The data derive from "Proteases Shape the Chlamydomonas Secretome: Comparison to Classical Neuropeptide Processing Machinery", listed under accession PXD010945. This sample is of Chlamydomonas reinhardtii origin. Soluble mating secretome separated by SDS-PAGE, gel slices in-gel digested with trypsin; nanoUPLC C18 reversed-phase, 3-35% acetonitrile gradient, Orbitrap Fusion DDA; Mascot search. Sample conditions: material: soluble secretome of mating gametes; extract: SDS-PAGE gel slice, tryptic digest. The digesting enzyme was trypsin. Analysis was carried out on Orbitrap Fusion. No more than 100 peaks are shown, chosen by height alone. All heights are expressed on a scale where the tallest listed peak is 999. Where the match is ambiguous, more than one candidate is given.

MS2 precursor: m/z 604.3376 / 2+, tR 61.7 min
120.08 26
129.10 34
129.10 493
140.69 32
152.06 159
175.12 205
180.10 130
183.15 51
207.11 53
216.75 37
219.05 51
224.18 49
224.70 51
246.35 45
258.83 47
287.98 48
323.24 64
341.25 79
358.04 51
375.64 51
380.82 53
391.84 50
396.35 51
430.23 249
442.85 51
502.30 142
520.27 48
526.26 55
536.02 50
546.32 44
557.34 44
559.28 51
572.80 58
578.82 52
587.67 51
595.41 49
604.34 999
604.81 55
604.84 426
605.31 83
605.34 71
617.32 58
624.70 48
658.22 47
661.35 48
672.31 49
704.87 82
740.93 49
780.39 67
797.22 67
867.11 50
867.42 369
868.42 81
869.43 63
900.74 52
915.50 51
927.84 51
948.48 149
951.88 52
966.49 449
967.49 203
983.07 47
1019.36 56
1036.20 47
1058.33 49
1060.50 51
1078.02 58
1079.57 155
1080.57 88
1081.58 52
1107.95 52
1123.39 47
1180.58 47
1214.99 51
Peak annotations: [(175.12, "y1"), (502.30, "y4"), (617.32, "y5"), (780.39, "y6"), (867.42, "y7"), (966.49, "y8"), (1079.57, "y9"), (341.25, "b3"), (948.48, "y8-H2O"), (224.18, "b2-H2O"), (323.24, "b3-H2O"), (604.34, "precursor(2+)"), (604.84, "precursor(2+) 13C"), (605.34, "precursor(2+) 13C2"), (868.42, "y7 13C"), (869.43, "y7 13C2"), (967.49, "y8 13C"), (1080.57, "y9 13C"), (1081.58, "y9 13C2")]
Hits:
1. KLVSYDIVDR (prob. 99%)
Modified residues: none | Chemical formula: C54H90N14O17 | Calculated mass: 1206.6608 Da | Precursor mass error: -0.2 ppm | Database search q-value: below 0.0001 | Order not fixed by the main ion series: I7-D9